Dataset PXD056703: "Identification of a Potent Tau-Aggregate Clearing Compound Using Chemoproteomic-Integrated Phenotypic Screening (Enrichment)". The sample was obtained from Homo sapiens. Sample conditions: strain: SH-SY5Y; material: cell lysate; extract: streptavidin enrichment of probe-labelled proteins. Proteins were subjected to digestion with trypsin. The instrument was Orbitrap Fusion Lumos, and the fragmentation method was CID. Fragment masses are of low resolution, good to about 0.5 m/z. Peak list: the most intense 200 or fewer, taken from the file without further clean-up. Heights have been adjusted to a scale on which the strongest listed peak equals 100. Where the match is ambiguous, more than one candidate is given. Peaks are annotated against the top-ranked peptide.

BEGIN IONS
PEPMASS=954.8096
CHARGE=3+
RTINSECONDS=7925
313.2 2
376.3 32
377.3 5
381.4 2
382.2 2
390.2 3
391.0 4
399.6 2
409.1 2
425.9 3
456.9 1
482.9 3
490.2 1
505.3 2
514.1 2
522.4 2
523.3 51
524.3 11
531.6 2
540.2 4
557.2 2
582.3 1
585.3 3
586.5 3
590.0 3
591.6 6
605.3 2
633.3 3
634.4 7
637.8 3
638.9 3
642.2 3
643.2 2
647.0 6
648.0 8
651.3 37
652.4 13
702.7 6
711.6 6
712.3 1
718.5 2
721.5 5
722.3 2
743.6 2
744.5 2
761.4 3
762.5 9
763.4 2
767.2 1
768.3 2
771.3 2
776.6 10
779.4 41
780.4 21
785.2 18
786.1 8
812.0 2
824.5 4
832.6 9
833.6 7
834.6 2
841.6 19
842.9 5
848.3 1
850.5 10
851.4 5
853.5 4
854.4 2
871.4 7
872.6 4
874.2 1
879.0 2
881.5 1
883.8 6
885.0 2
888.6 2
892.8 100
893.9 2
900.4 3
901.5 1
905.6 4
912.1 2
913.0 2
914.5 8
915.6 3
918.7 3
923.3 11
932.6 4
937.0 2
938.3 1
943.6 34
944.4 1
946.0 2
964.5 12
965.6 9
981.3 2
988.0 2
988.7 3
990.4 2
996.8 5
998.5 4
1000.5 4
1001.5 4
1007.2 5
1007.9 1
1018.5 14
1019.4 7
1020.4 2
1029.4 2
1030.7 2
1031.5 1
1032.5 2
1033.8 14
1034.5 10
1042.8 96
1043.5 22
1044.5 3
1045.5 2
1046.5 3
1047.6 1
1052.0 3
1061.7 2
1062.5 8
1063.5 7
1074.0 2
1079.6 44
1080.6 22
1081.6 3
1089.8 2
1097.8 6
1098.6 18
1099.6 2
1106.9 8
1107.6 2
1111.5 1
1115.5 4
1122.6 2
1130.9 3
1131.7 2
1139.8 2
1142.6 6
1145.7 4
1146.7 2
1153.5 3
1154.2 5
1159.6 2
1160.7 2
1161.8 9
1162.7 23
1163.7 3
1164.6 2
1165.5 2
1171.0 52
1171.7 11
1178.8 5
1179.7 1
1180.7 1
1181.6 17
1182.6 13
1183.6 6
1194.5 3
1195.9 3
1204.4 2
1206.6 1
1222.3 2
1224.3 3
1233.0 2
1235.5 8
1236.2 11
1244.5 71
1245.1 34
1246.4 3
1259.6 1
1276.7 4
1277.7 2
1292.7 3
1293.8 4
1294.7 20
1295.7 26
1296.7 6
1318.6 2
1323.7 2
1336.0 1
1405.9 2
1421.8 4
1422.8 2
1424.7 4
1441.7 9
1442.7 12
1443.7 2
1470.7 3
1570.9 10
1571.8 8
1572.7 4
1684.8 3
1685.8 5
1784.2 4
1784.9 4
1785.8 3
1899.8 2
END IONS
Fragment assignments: 892.8 = b(16)²⁺ | 1042.8 = b(19)²⁺ | 1244.5 = b(22)²⁺ | 1171.0 = b(21)²⁺ | 523.3 = y(2) | 1079.6 = y(7) | 779.4 = y(4) | 651.3 = y(3) | 376.3 = y(1) | 1080.6 = y(7) 13C | 780.4 = y(4) 13C | 1294.7 = b(12) | 841.6 = y(12)²⁺ | 785.2 = y(11)²⁺ | 1181.6 = b(11) | 1018.5 = b(10) | 652.4 = y(3) 13C | 1182.6 = b(11) 13C | 964.5 = y(6) | 923.3 = y(13)²⁺ | 524.3 = y(2) 13C | 1570.9 = b(14) | 850.5 = y(5) | 832.6 = y(12)-H2O²⁺ or y(5)-H2O | 1441.7 = b(13) | 1161.8 = b(21)-H2O²⁺ | 965.6 = y(6) 13C | 762.5 = y(4)-NH3 | 1106.9 = b(20)²⁺ | 1062.5 = y(7)-NH3 | 648.0 = b(12)²⁺ | 1571.8 = b(14) 13C | 871.4 = b(9) | 1019.4 = b(10) 13C | 634.4 = y(3)-NH3 | 377.3 = y(1) 13C | 851.4 = y(5) 13C | 842.9 = b(15)²⁺ | 1421.8 = y(10) | 1000.5 = b(10)-H2O | 761.4 = y(4)-H2O | 585.3 = b(6) | 1292.7 = y(9) | 642.2 = b(7) | 1684.8 = b(15) | 763.4 = y(4)-NH3 13C | 1422.8 = y(10) 13C
Assignment: LPSTGEGTQFYLFENVDNAQQFK[TMT6plex] (confidence 99%)
Modifications: a TMT 6/10/11-plex tag on K23
Monoisotopic mass: 2861.4075 Da
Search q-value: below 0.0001
Residues whose order the peaks leave open: L1-E6, T8-Q9